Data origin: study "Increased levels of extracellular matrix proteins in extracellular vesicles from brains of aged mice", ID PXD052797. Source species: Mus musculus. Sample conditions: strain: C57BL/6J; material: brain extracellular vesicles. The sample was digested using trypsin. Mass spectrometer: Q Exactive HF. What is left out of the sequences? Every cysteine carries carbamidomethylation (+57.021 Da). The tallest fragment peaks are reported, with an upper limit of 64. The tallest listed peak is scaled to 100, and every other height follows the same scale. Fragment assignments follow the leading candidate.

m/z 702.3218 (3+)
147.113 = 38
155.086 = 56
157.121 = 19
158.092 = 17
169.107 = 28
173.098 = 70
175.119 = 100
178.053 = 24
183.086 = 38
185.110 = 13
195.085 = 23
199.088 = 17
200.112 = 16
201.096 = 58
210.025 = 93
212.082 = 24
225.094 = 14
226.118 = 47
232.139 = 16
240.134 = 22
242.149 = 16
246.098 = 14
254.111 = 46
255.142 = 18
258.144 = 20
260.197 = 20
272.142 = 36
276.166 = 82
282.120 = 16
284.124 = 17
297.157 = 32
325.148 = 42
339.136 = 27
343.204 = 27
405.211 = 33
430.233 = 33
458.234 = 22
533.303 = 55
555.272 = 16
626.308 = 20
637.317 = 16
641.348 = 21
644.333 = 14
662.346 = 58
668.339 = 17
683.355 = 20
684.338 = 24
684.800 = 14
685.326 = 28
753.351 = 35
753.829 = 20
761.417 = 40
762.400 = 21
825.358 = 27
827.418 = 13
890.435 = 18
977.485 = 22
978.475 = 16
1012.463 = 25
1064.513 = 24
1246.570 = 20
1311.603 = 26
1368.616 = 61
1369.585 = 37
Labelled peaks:
158.092,y1-NH3
175.119,y1
240.134,internal LGS-H2O
242.149,internal ALG
254.111,b3-H2O
258.144,internal LGS
276.166,y2
282.120,internal GSH
325.148,b4-H2O
405.211,y3
533.303,y4
644.333,y5-H2O
662.346,y5
684.800,y12 2+
761.417,y6
825.358,y15 2+
977.485,y8
1064.513,y9
1311.603,y11
1368.616,y12
Candidate peptides:
1) EAAALGSHGSCSSEVEKETR, high, 99%
Mods: only the fixed ones
Chemical formula: C83H137N27O35S
Monoisotopic mass: 2103.9491 Da
Error: -2.6 ppm
Share of listed intensity explained: 38%
Bonds covered: 11 of 19
Protein's organism: Mus musculus
Measured neutral mass: 2103.944 Da
Order taken from the database: E1-L5, G6-H8, S10-C11, S13-E14